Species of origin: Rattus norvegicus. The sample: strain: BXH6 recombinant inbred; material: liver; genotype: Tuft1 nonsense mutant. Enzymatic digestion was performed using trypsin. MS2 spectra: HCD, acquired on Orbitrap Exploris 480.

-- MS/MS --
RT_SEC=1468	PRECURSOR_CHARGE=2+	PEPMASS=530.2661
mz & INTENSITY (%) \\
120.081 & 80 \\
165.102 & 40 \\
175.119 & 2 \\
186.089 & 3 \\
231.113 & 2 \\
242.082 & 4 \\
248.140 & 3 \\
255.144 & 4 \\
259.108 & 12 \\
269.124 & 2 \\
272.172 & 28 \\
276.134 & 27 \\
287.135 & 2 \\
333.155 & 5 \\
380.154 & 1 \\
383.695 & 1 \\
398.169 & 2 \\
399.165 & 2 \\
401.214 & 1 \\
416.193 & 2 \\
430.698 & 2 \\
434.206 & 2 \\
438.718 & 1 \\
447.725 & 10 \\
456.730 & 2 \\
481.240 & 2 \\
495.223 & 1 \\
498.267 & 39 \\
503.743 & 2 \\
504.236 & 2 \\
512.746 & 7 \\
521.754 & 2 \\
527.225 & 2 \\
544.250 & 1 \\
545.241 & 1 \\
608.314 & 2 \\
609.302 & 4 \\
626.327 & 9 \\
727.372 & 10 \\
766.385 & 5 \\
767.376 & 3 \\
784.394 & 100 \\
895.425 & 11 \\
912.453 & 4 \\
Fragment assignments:
ion	m/z
y1 +R	175.119
y2 +P	272.172
y3 +E	401.214
y4 +P	498.267
y5 +Q	626.327
y6 +T	727.372
y7 +G	784.394
y8 +Q	912.453
y8^2	456.730
b2 +FQ	276.134
b3 +G	333.155
b4 +T	434.206
y2-NH3	255.144
y4-NH3	481.240
y5-H2O	608.314
y5-NH3	609.302
y7-H2O	766.385
y7-H2O^2	383.695
y8-NH3	895.425
y8-H2O^2	447.725
b2-NH3	259.108
b4-H2O	416.193
b5-H2O	544.250
a2	248.140
parent-NH3^2	521.754
internal QG	186.089
internal QGT-H2O	269.124
internal QGT	287.135
imm. F	120.081
Shortlist:
  FQGTQPEPR (0.99)
Mods: none
Formula: C46H70N14O15
Calculated monoisotopic mass: 1058.5145 Da
Precursor error: +3.0 ppm
Matched intensity: 84%
Backbone bonds with an ion: 8 of 8
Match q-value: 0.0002
Order not fixed by the main ion series: none